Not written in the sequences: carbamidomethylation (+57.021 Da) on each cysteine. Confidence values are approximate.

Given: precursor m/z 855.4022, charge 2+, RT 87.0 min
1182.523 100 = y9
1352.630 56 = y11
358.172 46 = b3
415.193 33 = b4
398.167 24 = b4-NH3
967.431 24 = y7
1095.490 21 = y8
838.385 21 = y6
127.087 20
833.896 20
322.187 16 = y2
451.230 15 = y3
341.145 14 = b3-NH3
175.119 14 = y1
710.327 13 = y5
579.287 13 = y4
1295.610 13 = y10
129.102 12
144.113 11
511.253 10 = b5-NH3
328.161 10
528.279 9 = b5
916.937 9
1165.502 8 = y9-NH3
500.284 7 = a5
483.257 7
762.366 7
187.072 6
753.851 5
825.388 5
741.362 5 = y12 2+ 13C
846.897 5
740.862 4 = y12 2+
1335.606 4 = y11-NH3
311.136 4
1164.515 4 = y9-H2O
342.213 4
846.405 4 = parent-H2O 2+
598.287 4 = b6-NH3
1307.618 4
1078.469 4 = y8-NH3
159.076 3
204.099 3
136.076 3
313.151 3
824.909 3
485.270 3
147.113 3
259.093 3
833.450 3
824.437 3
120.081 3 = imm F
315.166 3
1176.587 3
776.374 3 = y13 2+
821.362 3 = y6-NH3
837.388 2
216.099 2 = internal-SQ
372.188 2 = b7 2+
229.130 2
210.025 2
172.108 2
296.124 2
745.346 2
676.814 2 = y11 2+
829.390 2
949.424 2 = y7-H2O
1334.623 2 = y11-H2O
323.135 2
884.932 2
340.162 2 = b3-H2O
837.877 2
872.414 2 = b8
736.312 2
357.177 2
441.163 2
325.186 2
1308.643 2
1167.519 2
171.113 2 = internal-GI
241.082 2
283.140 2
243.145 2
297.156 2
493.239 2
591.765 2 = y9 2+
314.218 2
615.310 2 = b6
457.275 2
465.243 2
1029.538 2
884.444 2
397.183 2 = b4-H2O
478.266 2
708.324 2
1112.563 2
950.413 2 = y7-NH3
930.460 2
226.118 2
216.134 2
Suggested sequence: (carb)-DAKGISQEQMQEFR
Confidence: strong
Other possibilities: -
Molecular formula: C70H112N22O26S; Monoisotopic mass: 1708.7839 Da; Intensity explained: 69%; From protein: Alpha-actinin-4 (ACTN4, O43707); Position in protein: 758-771; Species: Homo sapiens; Observed mass: 1708.790 Da

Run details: The sample was sourced from Homo sapiens. The sample: material: glioblastoma cell line cells. Fragmentation was done with HCD.